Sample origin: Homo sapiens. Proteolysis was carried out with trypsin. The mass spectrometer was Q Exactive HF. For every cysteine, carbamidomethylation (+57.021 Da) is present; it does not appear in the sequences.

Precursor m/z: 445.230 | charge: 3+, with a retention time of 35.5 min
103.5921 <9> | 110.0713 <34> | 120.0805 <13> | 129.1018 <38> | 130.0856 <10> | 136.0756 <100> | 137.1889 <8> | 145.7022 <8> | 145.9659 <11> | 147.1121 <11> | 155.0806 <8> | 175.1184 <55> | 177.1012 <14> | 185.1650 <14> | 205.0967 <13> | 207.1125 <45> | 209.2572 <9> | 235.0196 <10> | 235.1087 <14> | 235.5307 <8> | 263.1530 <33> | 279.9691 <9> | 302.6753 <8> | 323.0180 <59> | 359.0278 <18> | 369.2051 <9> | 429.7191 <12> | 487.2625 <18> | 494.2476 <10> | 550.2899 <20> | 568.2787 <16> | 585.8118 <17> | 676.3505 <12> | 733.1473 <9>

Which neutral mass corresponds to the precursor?
1332.668 Da, from (m/z − 1.00728) × 3.

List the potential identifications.
YALQFADGHRR (confident, 98%)

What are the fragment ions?
mz,ion
110.0713,imm(H)
120.0805,imm(F)
136.0756,imm(Y)
175.1184,y1
207.1125,a2
235.1087,b2
263.1530,y4++
429.7191,y7++
550.2899,y9++
585.8118,y10++
676.3505,b6-H2O

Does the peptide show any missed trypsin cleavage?
Yes: after R10 (1 in all).